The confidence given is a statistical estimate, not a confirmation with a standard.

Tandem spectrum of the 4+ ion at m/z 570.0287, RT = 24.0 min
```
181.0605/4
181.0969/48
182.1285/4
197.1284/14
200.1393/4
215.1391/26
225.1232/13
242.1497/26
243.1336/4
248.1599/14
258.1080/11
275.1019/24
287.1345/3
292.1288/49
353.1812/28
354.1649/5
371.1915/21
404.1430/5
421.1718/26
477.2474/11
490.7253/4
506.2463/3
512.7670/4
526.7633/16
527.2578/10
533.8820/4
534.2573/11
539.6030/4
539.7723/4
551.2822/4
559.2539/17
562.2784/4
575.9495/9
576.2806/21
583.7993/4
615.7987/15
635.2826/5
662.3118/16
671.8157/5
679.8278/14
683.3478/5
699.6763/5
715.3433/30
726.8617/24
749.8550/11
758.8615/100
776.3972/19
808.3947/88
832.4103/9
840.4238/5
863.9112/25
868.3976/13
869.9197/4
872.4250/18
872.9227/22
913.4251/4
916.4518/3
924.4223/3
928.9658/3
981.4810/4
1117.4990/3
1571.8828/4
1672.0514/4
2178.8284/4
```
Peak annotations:
248.16	y2
808.39	y6
490.73	y8^2
1117.50	y9
559.25	y9^2
615.80	y10^2
679.83	y11^2
715.34	y12^2
758.86	y13^2
506.25	y13^3
872.43	y15^2
928.97	y16^2
292.13	b2
421.17	b3
534.26	b4
662.31	b5
916.45	y8-CH4SO
527.26	y9-CH4SO^2
583.80	y10-CH4SO^2
683.35	y12-CH4SO^2
726.86	y13-CH4SO^2
749.86	y13-H2O^2
840.42	y15-CH4SO^2
863.91	y15-NH3^2
275.10	b2-NH3
404.14	b3-NH3
215.14	int EL-CO
225.12	int EL-H2O
242.15	int LQ
243.13	int EL
258.11	int QE
287.13	int SAQ
353.18	int QEL-H2O
371.19	int QEL
872.92	y15^2 iso1
Suggested sequence: YQELQVSAQLHGDRM[+15.9949]QETK
Confidence: almost certain
Other candidates: n/a
Modifications: oxidation on M15; Explained intensity: 74%; Cleavages seen: 12 of 18; Organism: Homo sapiens; Measured neutral mass: 2276.086 Da

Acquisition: The analysed material came from Homo sapiens. Sample details: strain: A549; material: cells; treatment: TNF-alpha; extract: FLAG-TNF receptor complex pull-down, in-gel digestion; method: SILAC labelling; fraction: 1. Protease: trypsin. Acquired with HCD fragmentation.